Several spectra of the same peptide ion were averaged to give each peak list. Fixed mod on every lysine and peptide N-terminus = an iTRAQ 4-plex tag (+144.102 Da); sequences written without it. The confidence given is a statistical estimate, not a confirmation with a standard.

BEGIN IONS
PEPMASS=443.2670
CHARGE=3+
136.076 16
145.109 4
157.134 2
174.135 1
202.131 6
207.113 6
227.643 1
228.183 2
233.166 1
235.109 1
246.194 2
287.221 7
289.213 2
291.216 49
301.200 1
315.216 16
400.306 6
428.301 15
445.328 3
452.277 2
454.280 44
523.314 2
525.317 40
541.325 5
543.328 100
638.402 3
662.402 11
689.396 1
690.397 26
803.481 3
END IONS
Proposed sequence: GLLDFLAYK
ID confidence: confident, 99%
Intensity explained: 94%
Cleavages seen: 8 of 8
What each peak is:
mz,ion
136.076,Y immonium
145.109,whole tag
174.135,a1
202.131,b1
207.113,AY-CO internal
227.643,y2++
235.109,AY internal
287.221,a2
291.216,y1
315.216,b2
400.306,a3
428.301,b3
454.280,y2
525.317,y3
543.328,b4
638.402,y4
662.402,a5
690.397,b5
803.481,b6

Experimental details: Origin (species): Plasmodium falciparum. Fragmented using HCD.